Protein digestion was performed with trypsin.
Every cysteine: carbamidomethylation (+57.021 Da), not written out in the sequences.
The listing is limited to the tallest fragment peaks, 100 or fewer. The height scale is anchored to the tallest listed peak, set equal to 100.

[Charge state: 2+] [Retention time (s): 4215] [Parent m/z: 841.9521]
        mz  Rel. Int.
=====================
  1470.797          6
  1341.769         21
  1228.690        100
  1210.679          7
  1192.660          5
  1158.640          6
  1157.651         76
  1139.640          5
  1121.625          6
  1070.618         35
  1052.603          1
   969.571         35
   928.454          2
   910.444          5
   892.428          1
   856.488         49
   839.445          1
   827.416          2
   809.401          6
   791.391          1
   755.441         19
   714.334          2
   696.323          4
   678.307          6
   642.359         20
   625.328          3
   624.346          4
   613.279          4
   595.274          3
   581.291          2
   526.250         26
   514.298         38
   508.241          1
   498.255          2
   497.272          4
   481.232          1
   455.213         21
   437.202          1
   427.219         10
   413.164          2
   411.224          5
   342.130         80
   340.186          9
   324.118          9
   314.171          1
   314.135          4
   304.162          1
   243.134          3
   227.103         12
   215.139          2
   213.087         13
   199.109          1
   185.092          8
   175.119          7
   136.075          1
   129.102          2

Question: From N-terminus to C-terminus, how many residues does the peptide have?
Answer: 15 amino acid residues.

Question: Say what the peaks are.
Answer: 175.12 y1; 304.16 y2; 514.30 y4; 642.36 y5; 755.44 y6; 856.49 y7; 969.57 y8; 1070.62 y9; 1157.65 y10; 1228.69 y11; 1341.77 y12; 213.09 b2; 342.13 b3; 455.21 b4; 526.25 b5; 613.28 b6; 714.33 b7; 827.42 b8; 928.45 b9; 497.27 y4-NH3; 624.35 y5-H2O; 625.33 y5-NH3; 1052.60 y9-H2O; 1139.64 y10-H2O; 1210.68 y11-H2O; 324.12 b3-H2O; 437.20 b4-H2O; 508.24 b5-H2O; 595.27 b6-H2O; 696.32 b7-H2O; 809.40 b8-H2O; 910.44 b9-H2O; 185.09 a2; 314.14 a3; 427.22 a4; 498.26 a5; 199.11 int PE-CO; 215.14 int TL; 227.10 int PE; 243.13 int EI; 314.17 int EIA; 340.19 int PEI; 411.22 int PEIA

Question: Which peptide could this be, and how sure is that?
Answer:
1. DPEIASTLTLQPIER - 99%

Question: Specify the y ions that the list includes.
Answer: y1, y2, y4, y5, y6, y7, y8, y9, y10, y11 and y12.

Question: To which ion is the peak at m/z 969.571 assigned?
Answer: Ion: y8. m/z: 969.571. Corresponds to the last 8 residues (LTLQPIER), charge 1+.

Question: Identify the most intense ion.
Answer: m/z: 1228.690 | Ion: y11 | Description: the last 11 residues (ASTLTLQPIER), charge 1+

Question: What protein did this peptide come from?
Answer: Uroporphyrinogen decarboxylase (SMACR_04821, A0A8S8ZYJ6), residues 84 to 98.